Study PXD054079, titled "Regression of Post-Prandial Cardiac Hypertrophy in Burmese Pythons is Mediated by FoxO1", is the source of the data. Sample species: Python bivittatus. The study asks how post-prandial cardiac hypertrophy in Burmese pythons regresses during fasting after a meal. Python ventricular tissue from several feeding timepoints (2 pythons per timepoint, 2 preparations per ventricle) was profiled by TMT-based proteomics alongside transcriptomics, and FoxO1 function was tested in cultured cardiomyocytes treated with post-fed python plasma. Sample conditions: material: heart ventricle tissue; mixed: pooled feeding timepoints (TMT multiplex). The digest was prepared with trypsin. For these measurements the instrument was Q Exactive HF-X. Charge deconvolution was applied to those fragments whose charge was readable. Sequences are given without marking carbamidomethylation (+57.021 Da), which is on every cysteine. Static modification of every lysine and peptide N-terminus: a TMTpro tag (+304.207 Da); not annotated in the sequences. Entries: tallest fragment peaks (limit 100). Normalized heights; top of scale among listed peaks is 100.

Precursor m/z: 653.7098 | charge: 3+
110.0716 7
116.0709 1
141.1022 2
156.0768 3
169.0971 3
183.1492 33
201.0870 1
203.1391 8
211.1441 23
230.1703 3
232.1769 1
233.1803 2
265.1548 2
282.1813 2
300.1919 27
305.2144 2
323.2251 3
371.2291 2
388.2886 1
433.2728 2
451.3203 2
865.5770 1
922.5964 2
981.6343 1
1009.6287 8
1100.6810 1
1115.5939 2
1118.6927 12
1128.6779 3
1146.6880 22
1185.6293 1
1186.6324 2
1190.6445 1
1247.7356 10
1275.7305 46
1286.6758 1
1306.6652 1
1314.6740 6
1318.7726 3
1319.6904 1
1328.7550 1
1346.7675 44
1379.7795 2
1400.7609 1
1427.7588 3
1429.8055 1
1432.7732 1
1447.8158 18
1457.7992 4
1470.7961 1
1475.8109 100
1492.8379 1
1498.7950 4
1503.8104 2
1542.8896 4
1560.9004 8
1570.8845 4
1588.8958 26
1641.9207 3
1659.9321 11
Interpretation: QKGSHEAELAPLA
Certainty: almost certain, 99%
Modifications: only the fixed ones
Formula: C74[13C]14H145N19[15N]4O26
Theoretical neutral mass: 1958.1082 Da
Bonds covered: 11 of 12
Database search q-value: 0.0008
Observed mass: 1958.108 Da
Order taken from the database: L12-A13
Fragment annotation:
1475.8109	b8
1275.7305	b6
1346.7675	b7
183.1492	int. PL-CO
300.1919	y3
1588.8958	b9
211.1441	int. PL
1146.6880	b5
1447.8158	a8
1118.6927	a5
1659.9321	b10
1247.7356	a6
1009.6287	b4
203.1391	y2
1560.9004	a9
110.0716	immonium H
1457.7992	b8-H2O
1570.8845	b9-H2O
1318.7726	a7
169.0971	int. AP
1128.6779	b5-H2O
1641.9207	b10-H2O
305.2144	tag ion
371.2291	y4
282.1813	y3-H2O
141.1022	int. AP-CO
922.5964	b3
433.2728	b1
865.5770	b2
1328.7550	b7-H2O
201.0870	int. EA
981.6343	a4